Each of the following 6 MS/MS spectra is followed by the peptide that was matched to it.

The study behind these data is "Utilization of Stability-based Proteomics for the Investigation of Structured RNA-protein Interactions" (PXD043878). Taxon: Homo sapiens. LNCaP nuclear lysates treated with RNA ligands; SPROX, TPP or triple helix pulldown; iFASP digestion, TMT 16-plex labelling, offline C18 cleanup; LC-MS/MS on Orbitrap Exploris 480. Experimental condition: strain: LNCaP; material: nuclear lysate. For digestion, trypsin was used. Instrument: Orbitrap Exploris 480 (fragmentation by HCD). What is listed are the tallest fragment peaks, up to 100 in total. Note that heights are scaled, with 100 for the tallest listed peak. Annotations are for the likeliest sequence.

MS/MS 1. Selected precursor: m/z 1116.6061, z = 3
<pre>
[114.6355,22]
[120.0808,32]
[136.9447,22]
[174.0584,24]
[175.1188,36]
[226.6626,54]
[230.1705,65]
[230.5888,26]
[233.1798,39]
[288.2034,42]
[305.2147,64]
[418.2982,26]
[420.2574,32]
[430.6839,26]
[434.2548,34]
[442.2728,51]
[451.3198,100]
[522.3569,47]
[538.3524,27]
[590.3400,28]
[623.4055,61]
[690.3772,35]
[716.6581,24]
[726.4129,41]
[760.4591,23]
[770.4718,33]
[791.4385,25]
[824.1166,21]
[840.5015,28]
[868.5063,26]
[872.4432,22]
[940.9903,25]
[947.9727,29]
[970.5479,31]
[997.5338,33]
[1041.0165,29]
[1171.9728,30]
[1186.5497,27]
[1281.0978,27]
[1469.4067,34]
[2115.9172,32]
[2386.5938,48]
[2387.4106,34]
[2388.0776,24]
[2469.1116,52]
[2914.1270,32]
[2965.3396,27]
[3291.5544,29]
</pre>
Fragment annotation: 451.3198 is y1 +K[TMTpro], 522.3569 is y2 +A, 623.4055 is y3 +T, 770.4718 is y4 +F, 970.5479 is y6 +AE, 690.3772 is b4, 940.9903 is b11++, 997.5338 is b12++ +L, 120.0808 is Imm-F, 305.2147 is cleaved tag
Candidates, best first:
#1 [TMTpro]-QAADQMK[TMTpro]NQEQLAAELAEFTAK[TMTpro] | 90%
Explained intensity: 27%; Bonds covered: 8 of 21; Observed mass: 3346.796 Da

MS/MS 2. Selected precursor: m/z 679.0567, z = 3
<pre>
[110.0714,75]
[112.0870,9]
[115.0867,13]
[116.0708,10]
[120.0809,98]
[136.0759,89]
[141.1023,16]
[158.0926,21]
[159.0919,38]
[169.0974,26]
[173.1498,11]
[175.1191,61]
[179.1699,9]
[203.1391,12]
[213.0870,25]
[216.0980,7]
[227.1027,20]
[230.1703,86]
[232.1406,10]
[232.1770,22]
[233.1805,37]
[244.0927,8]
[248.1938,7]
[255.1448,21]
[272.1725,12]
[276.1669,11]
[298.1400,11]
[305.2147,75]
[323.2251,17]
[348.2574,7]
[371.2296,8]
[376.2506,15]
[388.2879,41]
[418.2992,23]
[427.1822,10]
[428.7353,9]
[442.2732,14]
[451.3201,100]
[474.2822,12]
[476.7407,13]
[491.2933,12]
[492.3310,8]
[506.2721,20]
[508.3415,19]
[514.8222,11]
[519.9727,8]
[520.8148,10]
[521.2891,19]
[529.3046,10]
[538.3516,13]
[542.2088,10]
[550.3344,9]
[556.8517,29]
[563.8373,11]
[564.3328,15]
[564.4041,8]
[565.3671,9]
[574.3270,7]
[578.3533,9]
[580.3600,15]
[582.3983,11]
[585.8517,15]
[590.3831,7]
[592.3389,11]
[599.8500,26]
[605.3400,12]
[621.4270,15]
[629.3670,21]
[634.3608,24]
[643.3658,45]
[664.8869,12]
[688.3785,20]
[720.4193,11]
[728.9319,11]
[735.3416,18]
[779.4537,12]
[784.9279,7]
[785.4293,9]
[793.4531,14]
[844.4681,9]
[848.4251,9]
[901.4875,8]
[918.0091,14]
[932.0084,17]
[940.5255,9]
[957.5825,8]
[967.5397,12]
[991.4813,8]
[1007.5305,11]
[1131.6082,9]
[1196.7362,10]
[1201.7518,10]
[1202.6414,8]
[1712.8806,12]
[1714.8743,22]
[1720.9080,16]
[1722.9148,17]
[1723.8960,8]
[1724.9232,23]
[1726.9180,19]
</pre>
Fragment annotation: 175.1191 is y1 +R, 474.2822 is y3 +LW, 844.4681 is y6 +IQE, 1007.5305 is y7 +Y, 720.4193 is y8++ +K[TMTpro], 514.8222 is b4++, 158.0926 is y1-NH3, 112.0870 is Imm-R-NH3, 136.0759 is Imm-Y, 159.0919 is Imm-W, 305.2147 is cleaved tag
Candidates, best first:
#1 [TMTpro]-GAYK[TMTpro]YIQELWR | 90%
Explained intensity: 18%; Bonds covered: 5 of 10; Observed mass: 2034.148 Da

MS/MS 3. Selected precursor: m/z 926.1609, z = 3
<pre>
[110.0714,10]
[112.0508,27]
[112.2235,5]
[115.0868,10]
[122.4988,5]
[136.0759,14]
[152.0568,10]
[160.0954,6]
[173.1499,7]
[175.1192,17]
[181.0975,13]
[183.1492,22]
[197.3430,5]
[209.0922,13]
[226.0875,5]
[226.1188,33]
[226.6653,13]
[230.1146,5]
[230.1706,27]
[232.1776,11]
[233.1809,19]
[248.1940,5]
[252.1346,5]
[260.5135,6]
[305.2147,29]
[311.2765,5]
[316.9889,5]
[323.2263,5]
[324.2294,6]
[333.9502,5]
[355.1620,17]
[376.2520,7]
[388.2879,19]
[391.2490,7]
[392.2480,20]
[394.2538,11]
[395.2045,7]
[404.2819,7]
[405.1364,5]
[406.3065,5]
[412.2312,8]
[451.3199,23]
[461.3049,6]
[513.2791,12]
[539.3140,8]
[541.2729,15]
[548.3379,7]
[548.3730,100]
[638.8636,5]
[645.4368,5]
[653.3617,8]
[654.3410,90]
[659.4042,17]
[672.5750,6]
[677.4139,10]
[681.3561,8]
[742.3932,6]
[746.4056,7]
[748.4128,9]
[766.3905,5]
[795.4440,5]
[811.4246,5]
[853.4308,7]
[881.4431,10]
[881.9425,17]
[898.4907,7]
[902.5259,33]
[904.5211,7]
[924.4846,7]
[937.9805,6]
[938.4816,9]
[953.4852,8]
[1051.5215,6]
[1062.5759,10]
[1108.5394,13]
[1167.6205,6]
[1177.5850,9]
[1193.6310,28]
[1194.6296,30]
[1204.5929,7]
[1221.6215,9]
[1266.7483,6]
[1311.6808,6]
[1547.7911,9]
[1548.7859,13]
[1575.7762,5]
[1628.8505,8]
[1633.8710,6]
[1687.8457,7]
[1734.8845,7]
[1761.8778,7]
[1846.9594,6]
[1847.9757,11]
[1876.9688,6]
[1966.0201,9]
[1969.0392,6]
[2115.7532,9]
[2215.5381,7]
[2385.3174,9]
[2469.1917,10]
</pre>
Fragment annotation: 451.3199 is y1 +K[TMTpro], 548.3730 is y2 +P, 677.4139 is y3 +E, 902.5259 is y5 +PQ, 392.2480 is b1 +[TMTpro]-S, 539.3140 is b2 +F, 654.3410 is b3 +D, 1761.8778 is b15, 881.4431 is b15++, 937.9805 is b16++ +L, 659.4042 is y3-H2O, 1177.5850 is b8-NH3, 230.1146 is int TAG, 252.1346 is int PPG, 355.1620 is int PQE, 412.2312 is int PSAR, 541.2729 is int PSARE, 305.2147 is cleaved tag, 881.9425 is b15++ isotope, 938.4816 is b16++ isotope
Candidates, best first:
#1 [TMTpro]-SFDPSAREPPGSTAGLPQEPK[TMTpro] | 90%
Explained intensity: 37%; Bonds covered: 8 of 20; Observed mass: 2775.461 Da

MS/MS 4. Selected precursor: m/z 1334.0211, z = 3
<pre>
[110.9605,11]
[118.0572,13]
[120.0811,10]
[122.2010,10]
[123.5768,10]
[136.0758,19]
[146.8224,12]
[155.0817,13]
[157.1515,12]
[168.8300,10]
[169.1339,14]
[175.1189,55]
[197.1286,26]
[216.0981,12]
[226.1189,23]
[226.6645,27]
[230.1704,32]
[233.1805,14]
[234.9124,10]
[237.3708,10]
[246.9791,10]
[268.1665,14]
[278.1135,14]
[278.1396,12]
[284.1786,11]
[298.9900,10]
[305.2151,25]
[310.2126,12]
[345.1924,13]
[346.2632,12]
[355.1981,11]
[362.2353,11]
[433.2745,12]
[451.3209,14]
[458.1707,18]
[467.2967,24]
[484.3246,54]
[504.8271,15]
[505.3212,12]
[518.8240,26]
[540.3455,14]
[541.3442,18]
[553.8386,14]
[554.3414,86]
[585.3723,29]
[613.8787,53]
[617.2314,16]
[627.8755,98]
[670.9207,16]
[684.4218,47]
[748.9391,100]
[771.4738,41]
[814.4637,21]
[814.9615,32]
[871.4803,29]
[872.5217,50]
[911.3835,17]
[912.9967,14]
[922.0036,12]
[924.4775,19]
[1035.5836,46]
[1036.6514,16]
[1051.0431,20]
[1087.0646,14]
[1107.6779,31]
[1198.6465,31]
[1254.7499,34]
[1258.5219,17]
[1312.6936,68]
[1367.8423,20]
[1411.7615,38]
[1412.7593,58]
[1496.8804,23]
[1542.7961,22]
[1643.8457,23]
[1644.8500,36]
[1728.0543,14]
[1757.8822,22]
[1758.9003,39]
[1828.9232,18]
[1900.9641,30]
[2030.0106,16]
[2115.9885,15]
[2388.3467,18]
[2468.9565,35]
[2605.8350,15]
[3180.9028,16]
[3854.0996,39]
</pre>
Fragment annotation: 175.1189 is y1 +R, 484.3246 is y4 +PVL, 585.3723 is y5 +T, 771.4738 is y7 +SV, 872.5217 is y8 +T, 1035.5836 is y9 +Y, 1198.6465 is y10 +Y, 1312.6936 is y11 +N, 1411.7615 is y12 +V, 1542.7961 is y13 +M, 1643.8457 is y14 +T, 1757.8822 is y15 +N, 1828.9232 is y16 +A, 362.2353 is b1 +[TMTpro]-G, 1036.6514 is b4 +K[TMTpro]NQ, 518.8240 is b4++, 1107.6779 is b5 +A, 554.3414 is b5++, 1254.7499 is b6 +F, 627.8755 is b6++, 1367.8423 is b7 +I, 684.4218 is b7++, 1496.8804 is b8 +E, 748.9391 is b8++, 814.4637 is b9++ +M, 871.4803 is b10++ +N, 922.0036 is b11++ +T, 1051.0431 is b13++ +EE, 467.2967 is y4-NH3, 912.9967 is b11-H2O++, 169.1339 is int PV-CO, 197.1286 is int PV, 216.0981 is int NT, 278.1135 is int NY, 310.2126 is int PVL, 120.0811 is Imm-F, 136.0758 is Imm-Y, 305.2151 is cleaved tag, 814.9615 is b9++ isotope, 1412.7593 is y12 isotope, 1644.8500 is y14 isotope, 1758.9003 is y15 isotope
Candidates, best first:
#1 [TMTpro]-GK[TMTpro]NQAFIEMNTEEAANTMVNYYTSVTPVLR | 99%
Explained intensity: 65%; Bonds covered: 23 of 29; Observed mass: 3999.041 Da

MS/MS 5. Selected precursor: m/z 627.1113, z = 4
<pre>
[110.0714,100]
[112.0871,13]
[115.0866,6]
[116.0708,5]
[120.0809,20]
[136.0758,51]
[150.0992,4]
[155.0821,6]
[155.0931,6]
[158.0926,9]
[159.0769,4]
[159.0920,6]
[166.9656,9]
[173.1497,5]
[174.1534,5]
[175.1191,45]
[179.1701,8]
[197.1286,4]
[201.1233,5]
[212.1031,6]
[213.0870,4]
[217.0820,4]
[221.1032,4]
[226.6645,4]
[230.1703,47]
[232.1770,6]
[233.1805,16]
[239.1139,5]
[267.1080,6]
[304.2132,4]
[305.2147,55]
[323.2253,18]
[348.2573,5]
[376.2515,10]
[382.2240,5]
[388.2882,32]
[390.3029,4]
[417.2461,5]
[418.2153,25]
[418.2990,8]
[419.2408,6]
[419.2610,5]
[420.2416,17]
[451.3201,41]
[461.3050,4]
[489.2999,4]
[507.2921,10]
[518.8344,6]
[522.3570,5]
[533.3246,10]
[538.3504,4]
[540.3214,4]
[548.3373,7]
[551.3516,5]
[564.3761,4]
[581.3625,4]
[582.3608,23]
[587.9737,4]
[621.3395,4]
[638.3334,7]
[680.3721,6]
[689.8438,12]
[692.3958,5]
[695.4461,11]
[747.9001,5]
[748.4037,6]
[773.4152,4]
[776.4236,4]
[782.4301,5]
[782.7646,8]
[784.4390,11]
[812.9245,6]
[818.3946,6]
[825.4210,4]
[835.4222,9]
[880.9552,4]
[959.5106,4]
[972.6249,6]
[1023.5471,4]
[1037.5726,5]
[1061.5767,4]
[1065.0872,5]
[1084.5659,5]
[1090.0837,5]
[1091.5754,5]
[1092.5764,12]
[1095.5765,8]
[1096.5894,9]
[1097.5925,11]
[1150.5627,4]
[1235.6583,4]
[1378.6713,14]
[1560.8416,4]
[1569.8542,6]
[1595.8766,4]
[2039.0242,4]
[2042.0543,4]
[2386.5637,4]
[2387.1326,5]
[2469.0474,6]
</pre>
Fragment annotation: 451.3201 is y1 +K[TMTpro], 582.3608 is y2 +M, 695.4461 is y3 +L, 564.3761 is y4++ +K[TMTpro], 420.2416 is b1 +[TMTpro]-D, 835.4222 is b5, 418.2153 is b5++, 1150.5627 is b8 +VES, 1378.6713 is b10 +LD, 689.8438 is b10++, 818.3946 is b5-NH3, 112.0871 is Imm-R-NH3, 305.2147 is cleaved tag
Candidates, best first:
#1 [TMTpro]-DRGSDVESLDK[TMTpro]LMK[TMTpro] | 99%
Explained intensity: 23%; Bonds covered: 7 of 13; Observed mass: 2504.416 Da

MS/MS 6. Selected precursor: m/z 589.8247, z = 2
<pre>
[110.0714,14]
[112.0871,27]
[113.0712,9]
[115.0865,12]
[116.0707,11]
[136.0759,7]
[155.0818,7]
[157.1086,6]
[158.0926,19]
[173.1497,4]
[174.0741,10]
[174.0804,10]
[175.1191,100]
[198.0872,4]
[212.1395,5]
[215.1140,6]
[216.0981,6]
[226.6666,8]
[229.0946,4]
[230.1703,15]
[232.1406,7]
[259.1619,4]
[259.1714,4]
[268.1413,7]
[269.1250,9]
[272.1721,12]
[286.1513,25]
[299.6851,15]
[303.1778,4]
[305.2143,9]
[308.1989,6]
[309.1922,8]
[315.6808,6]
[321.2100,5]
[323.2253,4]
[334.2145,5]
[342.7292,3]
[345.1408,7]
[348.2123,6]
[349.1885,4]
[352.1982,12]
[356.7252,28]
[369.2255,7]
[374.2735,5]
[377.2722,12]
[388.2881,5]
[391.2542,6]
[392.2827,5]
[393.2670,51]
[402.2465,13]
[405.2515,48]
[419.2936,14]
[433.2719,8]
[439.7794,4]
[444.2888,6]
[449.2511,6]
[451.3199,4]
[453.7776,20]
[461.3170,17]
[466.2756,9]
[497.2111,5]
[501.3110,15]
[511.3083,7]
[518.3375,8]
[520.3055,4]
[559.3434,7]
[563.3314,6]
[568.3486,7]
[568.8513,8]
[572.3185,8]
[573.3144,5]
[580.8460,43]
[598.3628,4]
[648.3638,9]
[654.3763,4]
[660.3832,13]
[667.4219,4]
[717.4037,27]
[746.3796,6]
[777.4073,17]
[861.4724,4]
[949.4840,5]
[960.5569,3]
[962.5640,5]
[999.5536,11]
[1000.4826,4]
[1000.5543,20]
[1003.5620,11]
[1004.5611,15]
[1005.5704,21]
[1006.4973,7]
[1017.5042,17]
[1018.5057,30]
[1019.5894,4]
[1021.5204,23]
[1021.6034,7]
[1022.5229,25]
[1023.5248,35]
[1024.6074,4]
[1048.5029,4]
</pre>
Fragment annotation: 175.1191 is y1 +R, 232.1406 is y2 +G, 303.1778 is y3 +A, 402.2465 is y4 +V, 746.3796 is y7 +SQE, 433.2719 is b1 +[TMTpro]-Q, 520.3055 is b2 +S, 648.3638 is b3 +Q, 777.4073 is b4 +E, 157.1086 is y1-H2O, 158.0926 is y1-NH3, 215.1140 is y2-NH3, 286.1513 is y3-NH3, 112.0871 is Imm-R-NH3, 305.2143 is cleaved tag
Candidates, best first:
#1 [TMTpro]-QSQEVAGR | 99%
Explained intensity: 22%; Bonds covered: 7 of 7; Observed mass: 1177.635 Da